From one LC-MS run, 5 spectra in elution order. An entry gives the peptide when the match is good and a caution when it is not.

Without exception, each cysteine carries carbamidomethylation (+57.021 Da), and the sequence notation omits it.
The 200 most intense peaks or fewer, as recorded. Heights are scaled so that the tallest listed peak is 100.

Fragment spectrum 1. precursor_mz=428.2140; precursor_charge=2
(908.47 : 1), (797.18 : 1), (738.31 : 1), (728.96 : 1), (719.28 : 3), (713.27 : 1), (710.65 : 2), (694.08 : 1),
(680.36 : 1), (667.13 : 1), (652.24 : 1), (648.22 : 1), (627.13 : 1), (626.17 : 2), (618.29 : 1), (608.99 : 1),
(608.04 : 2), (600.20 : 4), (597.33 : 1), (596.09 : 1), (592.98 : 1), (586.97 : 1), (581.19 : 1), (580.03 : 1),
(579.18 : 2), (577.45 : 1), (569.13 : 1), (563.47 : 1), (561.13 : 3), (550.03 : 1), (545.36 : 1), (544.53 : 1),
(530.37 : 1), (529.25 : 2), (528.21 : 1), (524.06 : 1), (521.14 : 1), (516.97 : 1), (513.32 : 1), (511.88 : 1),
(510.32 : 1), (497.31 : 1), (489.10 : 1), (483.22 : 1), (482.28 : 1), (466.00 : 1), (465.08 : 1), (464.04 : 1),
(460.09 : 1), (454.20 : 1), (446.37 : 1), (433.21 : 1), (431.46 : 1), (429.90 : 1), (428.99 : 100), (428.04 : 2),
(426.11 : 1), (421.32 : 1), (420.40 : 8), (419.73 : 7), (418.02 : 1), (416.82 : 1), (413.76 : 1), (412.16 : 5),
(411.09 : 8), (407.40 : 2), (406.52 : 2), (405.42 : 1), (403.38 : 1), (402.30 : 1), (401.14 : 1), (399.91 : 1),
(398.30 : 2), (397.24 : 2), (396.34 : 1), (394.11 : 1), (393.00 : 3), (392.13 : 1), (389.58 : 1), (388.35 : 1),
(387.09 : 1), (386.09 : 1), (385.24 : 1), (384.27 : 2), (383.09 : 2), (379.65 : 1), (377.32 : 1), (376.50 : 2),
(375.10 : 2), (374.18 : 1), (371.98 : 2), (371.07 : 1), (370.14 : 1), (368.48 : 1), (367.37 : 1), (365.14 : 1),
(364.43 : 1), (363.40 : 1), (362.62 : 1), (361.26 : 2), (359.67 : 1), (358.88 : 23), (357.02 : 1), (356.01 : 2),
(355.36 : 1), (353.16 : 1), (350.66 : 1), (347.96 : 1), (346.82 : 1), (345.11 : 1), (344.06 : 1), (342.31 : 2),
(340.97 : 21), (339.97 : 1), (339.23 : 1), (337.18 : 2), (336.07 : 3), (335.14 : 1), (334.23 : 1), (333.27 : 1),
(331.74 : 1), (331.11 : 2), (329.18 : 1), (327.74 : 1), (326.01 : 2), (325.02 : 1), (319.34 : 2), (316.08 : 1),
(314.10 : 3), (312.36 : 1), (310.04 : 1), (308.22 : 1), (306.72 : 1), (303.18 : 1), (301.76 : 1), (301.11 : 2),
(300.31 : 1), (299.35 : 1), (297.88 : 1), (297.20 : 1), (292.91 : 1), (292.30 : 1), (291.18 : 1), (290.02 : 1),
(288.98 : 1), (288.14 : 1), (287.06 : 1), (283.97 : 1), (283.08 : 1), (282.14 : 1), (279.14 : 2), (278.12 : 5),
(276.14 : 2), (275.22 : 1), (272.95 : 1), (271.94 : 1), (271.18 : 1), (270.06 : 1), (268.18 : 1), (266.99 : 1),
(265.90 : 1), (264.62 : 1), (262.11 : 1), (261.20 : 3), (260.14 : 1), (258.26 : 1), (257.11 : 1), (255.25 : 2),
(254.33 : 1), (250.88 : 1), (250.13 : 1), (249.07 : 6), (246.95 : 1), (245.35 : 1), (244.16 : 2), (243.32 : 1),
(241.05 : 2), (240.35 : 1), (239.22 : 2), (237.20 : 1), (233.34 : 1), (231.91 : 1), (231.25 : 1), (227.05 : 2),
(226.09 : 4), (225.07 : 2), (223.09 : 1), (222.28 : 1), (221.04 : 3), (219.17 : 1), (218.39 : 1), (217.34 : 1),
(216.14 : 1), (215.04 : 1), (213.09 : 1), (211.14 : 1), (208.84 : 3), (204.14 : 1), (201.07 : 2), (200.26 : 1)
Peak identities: none made
Proposed sequence: no reliable match
Observed mass: 854.413 Da

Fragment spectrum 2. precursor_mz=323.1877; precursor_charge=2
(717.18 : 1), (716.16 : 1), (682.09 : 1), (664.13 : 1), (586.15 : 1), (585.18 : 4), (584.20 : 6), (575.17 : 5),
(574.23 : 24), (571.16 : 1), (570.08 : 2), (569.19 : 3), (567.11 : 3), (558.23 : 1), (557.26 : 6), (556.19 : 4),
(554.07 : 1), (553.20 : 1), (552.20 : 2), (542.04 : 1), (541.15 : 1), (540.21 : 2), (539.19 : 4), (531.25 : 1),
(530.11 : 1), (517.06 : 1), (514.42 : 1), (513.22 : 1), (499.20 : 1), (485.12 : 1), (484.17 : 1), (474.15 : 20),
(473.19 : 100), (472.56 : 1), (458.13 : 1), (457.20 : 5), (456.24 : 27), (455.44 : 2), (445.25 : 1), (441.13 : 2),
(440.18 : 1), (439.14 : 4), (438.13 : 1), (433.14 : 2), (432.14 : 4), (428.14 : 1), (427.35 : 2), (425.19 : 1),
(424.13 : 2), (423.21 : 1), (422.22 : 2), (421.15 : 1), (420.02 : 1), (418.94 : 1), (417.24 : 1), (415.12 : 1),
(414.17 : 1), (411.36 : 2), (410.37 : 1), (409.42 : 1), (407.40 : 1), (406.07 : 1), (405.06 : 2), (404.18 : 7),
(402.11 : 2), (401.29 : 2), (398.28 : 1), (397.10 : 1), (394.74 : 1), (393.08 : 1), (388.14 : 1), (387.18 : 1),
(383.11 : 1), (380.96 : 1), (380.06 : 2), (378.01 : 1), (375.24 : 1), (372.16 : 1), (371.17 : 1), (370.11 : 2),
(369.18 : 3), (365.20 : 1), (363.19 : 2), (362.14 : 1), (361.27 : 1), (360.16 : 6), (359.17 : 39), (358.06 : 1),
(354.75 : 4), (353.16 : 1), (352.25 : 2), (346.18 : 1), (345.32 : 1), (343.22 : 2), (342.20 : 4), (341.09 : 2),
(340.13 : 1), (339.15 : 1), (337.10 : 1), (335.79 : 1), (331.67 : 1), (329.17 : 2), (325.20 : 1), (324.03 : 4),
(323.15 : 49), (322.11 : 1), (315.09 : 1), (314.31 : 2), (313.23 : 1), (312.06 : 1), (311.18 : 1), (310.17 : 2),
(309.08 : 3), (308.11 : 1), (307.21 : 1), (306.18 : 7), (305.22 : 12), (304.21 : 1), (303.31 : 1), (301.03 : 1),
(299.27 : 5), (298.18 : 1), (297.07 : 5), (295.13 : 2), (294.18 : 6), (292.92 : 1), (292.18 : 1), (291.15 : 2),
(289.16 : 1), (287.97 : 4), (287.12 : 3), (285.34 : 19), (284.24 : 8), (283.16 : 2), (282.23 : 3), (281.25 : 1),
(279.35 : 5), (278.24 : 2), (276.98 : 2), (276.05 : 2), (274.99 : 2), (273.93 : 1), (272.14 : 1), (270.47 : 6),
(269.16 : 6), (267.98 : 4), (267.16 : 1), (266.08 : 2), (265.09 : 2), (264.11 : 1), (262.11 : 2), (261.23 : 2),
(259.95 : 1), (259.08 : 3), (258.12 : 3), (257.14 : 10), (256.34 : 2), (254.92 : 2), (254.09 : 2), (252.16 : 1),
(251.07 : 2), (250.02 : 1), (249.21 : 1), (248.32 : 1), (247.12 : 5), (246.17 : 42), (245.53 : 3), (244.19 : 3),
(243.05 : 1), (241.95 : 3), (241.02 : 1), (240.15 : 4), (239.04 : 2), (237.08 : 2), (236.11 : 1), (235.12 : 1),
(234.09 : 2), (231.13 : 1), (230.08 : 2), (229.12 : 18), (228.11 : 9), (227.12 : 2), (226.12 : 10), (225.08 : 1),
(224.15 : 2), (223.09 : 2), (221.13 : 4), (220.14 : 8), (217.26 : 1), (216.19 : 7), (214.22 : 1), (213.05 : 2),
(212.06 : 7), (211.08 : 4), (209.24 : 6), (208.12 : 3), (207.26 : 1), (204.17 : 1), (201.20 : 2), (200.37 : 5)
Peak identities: none made
Proposed sequence: not identified
Observed mass: 644.361 Da

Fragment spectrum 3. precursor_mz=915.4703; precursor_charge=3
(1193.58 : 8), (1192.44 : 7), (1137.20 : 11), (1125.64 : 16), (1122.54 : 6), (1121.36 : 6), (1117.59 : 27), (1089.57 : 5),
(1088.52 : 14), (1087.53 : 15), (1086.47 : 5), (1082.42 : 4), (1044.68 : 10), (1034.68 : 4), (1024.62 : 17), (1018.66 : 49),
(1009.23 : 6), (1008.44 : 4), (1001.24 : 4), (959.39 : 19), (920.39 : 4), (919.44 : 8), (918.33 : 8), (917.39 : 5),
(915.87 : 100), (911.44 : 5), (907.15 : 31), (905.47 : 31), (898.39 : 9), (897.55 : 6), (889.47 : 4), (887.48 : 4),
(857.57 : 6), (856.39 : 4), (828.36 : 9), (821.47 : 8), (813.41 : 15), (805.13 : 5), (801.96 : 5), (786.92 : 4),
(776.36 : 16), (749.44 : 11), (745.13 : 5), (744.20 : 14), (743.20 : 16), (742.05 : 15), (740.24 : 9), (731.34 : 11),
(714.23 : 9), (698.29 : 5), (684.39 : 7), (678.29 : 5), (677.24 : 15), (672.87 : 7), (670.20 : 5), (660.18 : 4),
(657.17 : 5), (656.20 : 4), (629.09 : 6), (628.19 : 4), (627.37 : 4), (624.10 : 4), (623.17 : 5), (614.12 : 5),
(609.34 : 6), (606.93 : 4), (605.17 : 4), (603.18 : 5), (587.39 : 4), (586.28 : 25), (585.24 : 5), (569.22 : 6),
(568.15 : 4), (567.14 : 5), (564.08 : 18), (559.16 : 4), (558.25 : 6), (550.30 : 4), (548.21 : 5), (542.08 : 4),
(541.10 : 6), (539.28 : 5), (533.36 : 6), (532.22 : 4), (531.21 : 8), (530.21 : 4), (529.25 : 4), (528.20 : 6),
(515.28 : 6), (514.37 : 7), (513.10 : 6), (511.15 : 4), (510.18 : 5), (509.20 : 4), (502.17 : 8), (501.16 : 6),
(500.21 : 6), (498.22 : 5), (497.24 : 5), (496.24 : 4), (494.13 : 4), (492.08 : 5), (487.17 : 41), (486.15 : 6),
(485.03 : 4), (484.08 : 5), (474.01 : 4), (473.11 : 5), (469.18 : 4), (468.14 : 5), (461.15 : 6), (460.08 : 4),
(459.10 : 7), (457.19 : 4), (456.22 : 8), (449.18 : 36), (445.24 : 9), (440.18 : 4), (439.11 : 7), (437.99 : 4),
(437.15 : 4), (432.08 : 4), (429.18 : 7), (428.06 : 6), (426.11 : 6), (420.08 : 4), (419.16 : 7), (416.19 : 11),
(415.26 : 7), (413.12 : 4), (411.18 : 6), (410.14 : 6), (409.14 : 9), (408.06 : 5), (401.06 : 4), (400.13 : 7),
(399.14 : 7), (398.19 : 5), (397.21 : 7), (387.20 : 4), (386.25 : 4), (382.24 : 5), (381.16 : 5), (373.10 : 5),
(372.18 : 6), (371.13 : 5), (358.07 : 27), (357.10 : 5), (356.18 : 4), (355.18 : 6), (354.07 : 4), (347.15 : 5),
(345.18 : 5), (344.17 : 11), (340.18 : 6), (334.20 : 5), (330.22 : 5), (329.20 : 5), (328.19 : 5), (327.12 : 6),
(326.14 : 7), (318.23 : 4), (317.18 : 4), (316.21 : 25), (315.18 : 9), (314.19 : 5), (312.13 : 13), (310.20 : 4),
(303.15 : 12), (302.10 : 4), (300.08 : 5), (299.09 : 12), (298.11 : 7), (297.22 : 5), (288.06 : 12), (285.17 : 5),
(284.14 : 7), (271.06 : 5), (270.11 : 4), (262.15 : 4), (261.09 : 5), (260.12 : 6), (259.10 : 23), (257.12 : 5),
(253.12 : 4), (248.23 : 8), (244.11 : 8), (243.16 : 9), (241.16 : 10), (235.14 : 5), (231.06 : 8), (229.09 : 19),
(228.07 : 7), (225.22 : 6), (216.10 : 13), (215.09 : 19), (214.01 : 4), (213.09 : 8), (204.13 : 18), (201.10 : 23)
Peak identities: none made
Proposed sequence: no peptide assigned
Observed mass: 2743.389 Da

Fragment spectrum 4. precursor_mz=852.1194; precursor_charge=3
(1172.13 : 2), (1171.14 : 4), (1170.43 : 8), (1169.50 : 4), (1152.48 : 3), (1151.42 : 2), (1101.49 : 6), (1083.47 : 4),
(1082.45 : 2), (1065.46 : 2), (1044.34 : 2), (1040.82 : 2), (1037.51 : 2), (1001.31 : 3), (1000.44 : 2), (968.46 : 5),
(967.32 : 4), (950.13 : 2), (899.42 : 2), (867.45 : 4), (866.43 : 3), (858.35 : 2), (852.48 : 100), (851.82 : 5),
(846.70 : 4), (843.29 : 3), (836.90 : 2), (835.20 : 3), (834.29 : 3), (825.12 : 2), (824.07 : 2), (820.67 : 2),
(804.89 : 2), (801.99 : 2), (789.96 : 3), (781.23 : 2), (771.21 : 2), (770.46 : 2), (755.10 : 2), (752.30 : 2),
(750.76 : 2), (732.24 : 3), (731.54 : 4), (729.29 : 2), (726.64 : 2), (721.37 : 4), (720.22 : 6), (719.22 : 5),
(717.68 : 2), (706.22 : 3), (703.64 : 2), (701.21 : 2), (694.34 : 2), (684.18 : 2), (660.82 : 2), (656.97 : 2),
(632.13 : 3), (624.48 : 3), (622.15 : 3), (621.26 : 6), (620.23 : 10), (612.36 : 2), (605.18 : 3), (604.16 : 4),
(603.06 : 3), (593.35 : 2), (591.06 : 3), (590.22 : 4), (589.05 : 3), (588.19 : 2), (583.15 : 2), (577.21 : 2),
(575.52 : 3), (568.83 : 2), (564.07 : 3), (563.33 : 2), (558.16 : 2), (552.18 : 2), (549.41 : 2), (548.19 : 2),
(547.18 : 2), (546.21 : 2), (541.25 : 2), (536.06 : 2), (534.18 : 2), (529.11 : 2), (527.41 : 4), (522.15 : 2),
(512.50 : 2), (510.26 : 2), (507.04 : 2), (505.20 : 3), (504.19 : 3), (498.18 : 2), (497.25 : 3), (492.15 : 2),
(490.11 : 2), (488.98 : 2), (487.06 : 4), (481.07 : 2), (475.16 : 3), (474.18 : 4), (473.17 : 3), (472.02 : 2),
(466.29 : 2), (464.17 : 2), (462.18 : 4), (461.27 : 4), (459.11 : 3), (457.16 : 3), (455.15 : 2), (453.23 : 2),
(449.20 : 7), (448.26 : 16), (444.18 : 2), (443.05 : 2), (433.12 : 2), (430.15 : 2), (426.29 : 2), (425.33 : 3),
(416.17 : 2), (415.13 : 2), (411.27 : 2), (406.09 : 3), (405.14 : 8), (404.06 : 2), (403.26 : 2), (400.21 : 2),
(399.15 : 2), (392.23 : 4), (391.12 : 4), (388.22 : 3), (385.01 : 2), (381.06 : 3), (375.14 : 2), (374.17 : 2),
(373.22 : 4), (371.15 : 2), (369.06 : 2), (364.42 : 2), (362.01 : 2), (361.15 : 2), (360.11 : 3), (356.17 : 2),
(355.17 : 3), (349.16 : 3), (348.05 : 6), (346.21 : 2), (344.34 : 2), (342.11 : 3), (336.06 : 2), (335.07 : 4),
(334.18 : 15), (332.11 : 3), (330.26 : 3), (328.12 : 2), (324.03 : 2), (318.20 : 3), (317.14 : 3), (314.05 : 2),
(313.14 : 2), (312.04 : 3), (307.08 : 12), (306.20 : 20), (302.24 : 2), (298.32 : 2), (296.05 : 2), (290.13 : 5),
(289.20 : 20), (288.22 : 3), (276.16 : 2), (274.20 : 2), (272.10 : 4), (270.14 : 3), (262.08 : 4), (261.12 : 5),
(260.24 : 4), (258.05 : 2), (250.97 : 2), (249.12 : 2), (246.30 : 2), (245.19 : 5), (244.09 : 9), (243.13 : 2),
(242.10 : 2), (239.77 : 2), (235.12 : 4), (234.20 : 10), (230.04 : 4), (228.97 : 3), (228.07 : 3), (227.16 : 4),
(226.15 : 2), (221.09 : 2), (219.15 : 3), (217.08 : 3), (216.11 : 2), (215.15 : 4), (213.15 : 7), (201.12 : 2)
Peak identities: none made
Proposed sequence: unidentified
Observed mass: 2553.336 Da

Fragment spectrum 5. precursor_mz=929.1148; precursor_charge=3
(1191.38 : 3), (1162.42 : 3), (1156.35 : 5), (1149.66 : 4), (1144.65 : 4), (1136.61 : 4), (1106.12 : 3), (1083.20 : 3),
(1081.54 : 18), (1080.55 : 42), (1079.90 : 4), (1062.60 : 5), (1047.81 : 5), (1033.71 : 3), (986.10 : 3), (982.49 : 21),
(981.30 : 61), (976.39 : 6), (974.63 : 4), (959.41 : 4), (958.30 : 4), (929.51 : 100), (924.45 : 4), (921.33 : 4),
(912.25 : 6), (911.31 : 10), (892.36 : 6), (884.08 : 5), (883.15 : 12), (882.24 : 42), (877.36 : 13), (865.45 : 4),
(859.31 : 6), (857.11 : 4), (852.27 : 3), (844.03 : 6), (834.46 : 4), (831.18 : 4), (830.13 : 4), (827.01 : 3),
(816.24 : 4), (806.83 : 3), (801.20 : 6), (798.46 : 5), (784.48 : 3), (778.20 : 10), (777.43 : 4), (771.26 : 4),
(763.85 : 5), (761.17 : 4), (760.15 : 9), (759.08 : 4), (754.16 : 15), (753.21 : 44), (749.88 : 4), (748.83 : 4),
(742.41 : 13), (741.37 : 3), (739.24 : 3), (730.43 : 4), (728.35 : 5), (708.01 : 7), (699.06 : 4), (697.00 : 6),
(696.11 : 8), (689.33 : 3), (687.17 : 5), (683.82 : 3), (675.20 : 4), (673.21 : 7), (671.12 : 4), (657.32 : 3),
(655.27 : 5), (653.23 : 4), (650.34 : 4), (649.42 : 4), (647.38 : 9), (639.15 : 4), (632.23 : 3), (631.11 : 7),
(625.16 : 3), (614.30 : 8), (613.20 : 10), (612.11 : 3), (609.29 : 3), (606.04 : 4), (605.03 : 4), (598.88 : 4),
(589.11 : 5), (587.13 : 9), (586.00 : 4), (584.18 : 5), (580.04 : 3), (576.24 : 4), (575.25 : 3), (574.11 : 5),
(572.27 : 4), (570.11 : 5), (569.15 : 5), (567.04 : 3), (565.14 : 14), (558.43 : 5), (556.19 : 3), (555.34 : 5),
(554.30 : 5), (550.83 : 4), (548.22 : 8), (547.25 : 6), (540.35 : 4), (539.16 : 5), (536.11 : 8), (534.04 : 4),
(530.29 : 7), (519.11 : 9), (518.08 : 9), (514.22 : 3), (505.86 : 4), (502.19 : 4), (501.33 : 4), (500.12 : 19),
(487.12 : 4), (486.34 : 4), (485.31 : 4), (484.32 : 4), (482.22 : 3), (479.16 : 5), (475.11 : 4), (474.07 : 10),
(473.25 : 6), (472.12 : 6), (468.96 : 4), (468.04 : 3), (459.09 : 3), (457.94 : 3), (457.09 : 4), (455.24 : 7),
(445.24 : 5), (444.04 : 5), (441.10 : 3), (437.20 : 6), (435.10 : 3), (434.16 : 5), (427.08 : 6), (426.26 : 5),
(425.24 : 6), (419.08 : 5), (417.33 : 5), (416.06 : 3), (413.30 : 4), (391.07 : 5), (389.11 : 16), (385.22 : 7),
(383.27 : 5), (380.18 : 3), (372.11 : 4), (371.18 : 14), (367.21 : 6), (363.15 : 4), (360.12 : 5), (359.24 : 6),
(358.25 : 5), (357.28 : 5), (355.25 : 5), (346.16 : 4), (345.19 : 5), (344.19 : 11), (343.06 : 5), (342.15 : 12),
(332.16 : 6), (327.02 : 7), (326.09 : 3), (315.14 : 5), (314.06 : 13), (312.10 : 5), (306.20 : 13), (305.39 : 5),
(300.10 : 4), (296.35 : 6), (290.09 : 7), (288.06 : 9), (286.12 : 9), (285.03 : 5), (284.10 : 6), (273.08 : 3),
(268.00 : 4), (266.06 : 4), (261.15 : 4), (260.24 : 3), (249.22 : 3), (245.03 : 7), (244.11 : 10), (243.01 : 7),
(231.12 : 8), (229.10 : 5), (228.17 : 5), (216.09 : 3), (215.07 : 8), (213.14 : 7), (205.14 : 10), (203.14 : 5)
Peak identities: none made
Proposed sequence: no confident match
Observed mass: 2784.323 Da

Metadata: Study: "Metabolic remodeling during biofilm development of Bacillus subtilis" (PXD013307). Sampled organism(s): Bacillus subtilis subsp. subtilis NCIB 3610 = ATCC 6051 = DSM 10. Time-resolved study of metabolic remodeling during pellicle biofilm development in Bacillus subtilis, combining metabolomics, transcriptomics and proteomics. Biofilm cells were sampled at time points from 8 to 32 hours of growth; these runs are proteomic analyses of late biofilm time points. Digestion protease: trypsin. Peptide fragmentation: HCD. Low-resolution MS/MS; allow 0.5 m/z on fragment masses.